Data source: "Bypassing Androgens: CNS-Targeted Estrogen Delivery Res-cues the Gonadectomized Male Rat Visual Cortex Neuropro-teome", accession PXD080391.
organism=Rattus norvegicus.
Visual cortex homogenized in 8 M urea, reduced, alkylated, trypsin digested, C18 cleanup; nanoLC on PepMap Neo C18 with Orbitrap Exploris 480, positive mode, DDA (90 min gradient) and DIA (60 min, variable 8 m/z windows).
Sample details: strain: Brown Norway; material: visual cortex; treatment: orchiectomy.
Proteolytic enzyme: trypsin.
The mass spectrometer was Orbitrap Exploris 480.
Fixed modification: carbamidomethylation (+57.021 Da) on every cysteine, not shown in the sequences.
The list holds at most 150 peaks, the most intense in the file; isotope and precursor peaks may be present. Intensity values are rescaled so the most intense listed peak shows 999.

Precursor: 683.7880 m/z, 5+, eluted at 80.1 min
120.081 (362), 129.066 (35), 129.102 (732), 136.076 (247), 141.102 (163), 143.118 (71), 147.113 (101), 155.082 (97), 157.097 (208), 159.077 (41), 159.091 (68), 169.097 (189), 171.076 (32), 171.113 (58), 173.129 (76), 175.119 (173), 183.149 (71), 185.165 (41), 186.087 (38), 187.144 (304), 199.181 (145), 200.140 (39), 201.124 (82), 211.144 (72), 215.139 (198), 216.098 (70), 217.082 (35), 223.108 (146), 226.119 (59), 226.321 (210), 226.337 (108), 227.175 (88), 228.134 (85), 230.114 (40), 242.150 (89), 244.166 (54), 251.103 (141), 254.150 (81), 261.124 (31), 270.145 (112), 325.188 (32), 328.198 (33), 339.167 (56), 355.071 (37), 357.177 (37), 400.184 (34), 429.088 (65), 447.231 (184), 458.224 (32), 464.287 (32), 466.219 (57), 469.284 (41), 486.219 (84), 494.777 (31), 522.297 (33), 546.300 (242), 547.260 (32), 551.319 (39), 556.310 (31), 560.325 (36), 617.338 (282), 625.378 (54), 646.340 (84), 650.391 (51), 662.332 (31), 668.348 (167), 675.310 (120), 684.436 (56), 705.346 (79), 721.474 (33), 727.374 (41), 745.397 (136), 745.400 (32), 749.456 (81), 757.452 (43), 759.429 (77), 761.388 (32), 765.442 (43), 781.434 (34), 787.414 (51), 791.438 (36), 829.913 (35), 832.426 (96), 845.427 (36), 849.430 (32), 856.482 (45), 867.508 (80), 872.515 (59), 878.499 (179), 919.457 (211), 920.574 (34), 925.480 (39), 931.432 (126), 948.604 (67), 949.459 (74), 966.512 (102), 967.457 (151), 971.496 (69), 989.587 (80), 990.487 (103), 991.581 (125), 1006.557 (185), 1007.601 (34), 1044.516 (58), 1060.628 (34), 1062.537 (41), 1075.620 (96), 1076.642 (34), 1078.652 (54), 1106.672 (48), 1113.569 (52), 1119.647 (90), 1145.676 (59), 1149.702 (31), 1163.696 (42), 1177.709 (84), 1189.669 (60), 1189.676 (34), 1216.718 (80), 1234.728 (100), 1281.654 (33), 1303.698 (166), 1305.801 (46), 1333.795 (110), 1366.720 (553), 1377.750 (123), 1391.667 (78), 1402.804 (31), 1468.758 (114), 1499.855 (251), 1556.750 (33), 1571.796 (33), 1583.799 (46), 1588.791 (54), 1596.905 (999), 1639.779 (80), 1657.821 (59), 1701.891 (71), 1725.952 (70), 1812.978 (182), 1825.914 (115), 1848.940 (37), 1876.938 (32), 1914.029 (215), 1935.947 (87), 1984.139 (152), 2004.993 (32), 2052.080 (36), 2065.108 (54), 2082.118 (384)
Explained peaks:
| m/z | ion |
|---|---|
| 175.119 | y1 +R |
| 1075.620 | y8 |
| 1402.804 | y11 +VLD |
| 1499.855 | y12 +P |
| 1596.905 | y13 +P |
| 1725.952 | y14 +E |
| 1812.978 | y15 +S |
| 1914.029 | y16 +T |
| 2082.118 | y18 +PA |
| 157.097 | b2 +GV |
| 228.134 | b3 +A |
| 625.378 | b7 |
| 948.604 | b10 +PLL |
| 1163.696 | b12 +QS |
| 1234.728 | b13 +A |
| 1333.795 | b14 +V |
| 856.482 | b26(3+) |
| 2065.108 | y18-NH3 |
| 1145.676 | b12-H2O |
| 1216.718 | b13-H2O |
| 129.102 | a2 |
| 200.140 | a3 |
| 1305.801 | a14 |
| 242.150 | int. GAL |
| 270.145 | int. PAT |
| 357.177 | int. PATS |
| 486.219 | int. PATSE |
| 120.081 | imm. F |
ID: GVAGALRPLLQSAVPATSEPPVLDVKRPFLCR, probability 90%
Molecular formula: C153H256N44O42S | Theoretical neutral mass: 3413.8969 Da | Precursor error: +2.0 ppm | Bond coverage: 16 of 31 | Protein match: Cytochrome b-c1 complex subunit Rieske, mitochondrial (Uqcrfs1, P20788) | Position in protein: 21-52 | Taxon: Rattus norvegicus | Residues whose order the peaks leave open: G1-V2, G4-R7, P8-L10, Q11-S12, P15-A16, V22-D24, V25-K26, R27-C31
Apparently also in the isolation window: LGNDFMGLTLASSQAVSNAR, 3+, precursor 684.68. Ions: b2 171.113, b4 400.184, y4 447.231, y5 546.300, y6 617.338, y7 745.397, y8 832.426, y9 919.457